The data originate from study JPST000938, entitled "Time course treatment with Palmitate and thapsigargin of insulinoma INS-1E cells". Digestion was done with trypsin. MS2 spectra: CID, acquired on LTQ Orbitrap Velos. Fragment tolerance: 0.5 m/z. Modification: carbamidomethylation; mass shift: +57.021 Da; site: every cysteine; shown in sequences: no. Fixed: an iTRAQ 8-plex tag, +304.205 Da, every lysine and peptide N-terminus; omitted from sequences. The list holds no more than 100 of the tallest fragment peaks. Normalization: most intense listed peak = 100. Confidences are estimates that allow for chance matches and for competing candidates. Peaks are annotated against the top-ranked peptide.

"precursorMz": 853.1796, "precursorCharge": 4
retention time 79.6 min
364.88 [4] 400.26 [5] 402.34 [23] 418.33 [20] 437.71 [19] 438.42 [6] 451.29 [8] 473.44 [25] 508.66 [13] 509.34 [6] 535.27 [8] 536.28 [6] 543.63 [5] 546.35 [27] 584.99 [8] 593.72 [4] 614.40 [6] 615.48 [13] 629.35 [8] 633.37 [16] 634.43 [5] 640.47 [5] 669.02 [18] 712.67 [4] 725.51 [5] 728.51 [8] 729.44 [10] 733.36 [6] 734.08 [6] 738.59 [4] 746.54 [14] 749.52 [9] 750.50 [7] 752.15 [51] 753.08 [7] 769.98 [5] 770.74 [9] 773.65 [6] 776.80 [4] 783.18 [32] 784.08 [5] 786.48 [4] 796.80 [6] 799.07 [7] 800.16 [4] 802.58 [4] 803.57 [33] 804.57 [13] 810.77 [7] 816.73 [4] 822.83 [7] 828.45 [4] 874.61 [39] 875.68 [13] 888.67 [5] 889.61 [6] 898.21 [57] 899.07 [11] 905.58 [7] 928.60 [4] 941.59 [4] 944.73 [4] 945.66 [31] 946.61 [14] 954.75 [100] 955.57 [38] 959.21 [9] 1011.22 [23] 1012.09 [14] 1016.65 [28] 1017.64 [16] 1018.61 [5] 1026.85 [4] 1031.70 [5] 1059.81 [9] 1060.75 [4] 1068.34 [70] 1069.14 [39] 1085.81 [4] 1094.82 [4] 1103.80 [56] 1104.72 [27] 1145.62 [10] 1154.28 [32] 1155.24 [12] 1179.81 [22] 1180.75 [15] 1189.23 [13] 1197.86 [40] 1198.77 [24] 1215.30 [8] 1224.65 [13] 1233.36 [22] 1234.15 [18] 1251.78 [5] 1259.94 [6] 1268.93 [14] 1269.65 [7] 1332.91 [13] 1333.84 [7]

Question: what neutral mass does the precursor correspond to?
Multiplying (m/z − 1.00728) by 4 gives a neutral mass of 3408.689 Da.

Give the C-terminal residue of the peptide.
Arginine, R.

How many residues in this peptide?
29 residues.

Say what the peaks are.
y(16)++ at 954.75, y(18)++ at 1068.34, y(15)++ at 898.21, y(19)++ or b(9) at 1103.80, b(13)++ at 752.15, y(21)++ at 1197.86, b(6) at 874.61, b(5) at 803.57, y(13)++ at 783.18, y(20)++ at 1154.28, b(7) at 945.66, b(8) at 1016.65, b(2) at 546.35, y(17)++ at 1011.22, y(22)++ at 1233.36, b(1) at 418.33, b(3) or y(5)-NH3 at 633.37, b(8) iso1 at 1017.64, b(7) iso1 at 946.61, y(23)++ at 1268.93, b(4) at 746.54, y(25)++ at 1332.91, b(3)-H2O at 615.48, b(5) iso1 at 804.57, b(6) iso1 at 875.68, y(4) at 535.27, b(4)-H2O at 728.51, y(12)++ at 733.36, b(22)++ at 1251.78, b(7)-NH3 at 928.60

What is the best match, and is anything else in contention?
LQSLGAAASTANLLDDVEGHAYEEDFRGR [almost certain]

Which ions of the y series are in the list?
y4, y12, y13, y15, y16, y17, y18, y20, y21, y22, y23 and y25.

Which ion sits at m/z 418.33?
m/z 418.33 is identified as b(1), representing the first residue (L), charge 1+.

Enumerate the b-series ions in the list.
b1, b2, b4, b5, b6, b7, b8, b13 and b22.